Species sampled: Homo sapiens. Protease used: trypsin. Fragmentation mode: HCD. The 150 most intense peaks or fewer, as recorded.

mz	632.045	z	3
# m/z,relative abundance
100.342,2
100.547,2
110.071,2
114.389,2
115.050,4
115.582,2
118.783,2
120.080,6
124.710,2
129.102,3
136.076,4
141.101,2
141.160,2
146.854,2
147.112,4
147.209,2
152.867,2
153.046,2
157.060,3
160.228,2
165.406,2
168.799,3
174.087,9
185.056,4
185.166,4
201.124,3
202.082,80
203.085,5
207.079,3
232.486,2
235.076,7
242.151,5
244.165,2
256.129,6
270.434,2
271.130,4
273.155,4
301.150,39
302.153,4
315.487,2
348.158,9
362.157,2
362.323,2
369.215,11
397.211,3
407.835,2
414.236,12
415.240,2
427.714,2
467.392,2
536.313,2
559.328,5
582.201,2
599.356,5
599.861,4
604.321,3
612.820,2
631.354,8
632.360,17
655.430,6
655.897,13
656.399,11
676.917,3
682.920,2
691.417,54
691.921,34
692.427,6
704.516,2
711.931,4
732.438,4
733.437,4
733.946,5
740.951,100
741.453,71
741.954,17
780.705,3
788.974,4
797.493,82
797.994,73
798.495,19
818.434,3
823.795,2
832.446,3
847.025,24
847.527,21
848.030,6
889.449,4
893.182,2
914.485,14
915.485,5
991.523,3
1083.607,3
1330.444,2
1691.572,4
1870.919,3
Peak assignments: 129.102 = y1-H2O, 147.112 = y1, 174.087 = a2, 185.056 = b2-NH3, 201.124 = internal SL, 202.082 = b2, 203.085 = b2 isotope, 244.165 = y2, 273.155 = a3, 301.150 = b3, 302.153 = b3 isotope, 397.211 = b4-NH3, 414.236 = b4, 415.240 = b4 isotope, 599.356 = y11(2+), 599.861 = y11(2+) isotope, 655.430 = y6, 655.897 = y12(2+), 656.399 = y12(2+) isotope, 691.417 = y13(2+), 691.921 = y13(2+) isotope, 692.427 = y13(2+) 2nd isotope, 732.438 = y14-NH3(2+), 740.951 = y14(2+), 741.453 = y14(2+) isotope, 741.954 = y14(2+) 2nd isotope, 788.974 = y15-NH3(2+), 797.493 = y15(2+), 797.994 = y15(2+) isotope, 798.495 = y15(2+) 2nd isotope, 847.025 = y16(2+), 847.527 = y16(2+) isotope, 848.030 = y16(2+) 2nd isotope
Proposed peptide: SNVIVALARDSLALARPK
Estimated confidence: 0.99
Modified residues: none | Chemical formula: C83H148N26O24 | Theoretical neutral mass: 1893.1160 Da | Explained intensity: 76% | Taxon: Homo sapiens | Measured neutral mass: 1893.113 Da | Residues whose order the peaks leave open: S1-N2, A8-L12, A13-R16